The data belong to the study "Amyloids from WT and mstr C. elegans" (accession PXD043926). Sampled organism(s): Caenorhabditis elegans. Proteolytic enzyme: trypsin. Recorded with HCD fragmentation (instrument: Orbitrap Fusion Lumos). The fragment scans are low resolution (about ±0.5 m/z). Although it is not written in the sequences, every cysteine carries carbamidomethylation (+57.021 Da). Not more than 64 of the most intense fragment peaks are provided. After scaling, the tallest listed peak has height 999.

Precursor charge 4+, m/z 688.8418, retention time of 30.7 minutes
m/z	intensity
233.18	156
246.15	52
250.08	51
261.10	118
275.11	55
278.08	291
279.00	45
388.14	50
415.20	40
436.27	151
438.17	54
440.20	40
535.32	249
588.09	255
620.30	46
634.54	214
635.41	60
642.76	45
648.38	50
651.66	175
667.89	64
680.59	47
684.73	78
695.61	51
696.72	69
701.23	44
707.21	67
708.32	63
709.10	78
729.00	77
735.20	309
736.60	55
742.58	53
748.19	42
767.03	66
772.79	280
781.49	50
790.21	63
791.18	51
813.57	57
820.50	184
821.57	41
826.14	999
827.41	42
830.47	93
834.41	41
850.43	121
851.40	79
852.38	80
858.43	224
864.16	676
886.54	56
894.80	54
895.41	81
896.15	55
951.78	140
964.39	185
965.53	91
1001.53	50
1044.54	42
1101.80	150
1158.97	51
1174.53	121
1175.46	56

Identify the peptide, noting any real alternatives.
- YNCLNWLEKNKDPLNDTVVSAMK (confident, 99%)

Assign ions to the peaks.
436.27 = y4, 535.32 = y5, 634.54 = y6, 735.20 = y7, 850.43 = y8, 1174.53 = y11, 588.09 = y11(2+), 830.47 = y15(2+), 1044.54 = y18(2+), 1101.80 = y19(2+), 864.16 = y22(3+), 438.17 = b3, 1158.97 = b19(2+), 250.08 = a2, 261.10 = b2-NH3 or y2-NH3, 278.08 = y2 or b2, 826.14 = y21(3+) or b21(3+), 895.41 = y16(2+) or b14(2+), 951.78 = y17(2+) or b15(2+), 964.39 = y9 or b7, 635.41 = y6 M+1, 1175.46 = y11 M+1

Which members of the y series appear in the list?
y4, y5, y6, y7, y8, y11, y15, y18, y19 and y22.

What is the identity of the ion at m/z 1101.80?
The identity of the m/z 1101.80 peak is y19(2+): the last 19 residues (NWLEKNKDPLNDTVVSAMK), charge 2+.

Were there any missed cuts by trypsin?
The sequence shows 2: after K9 and K11.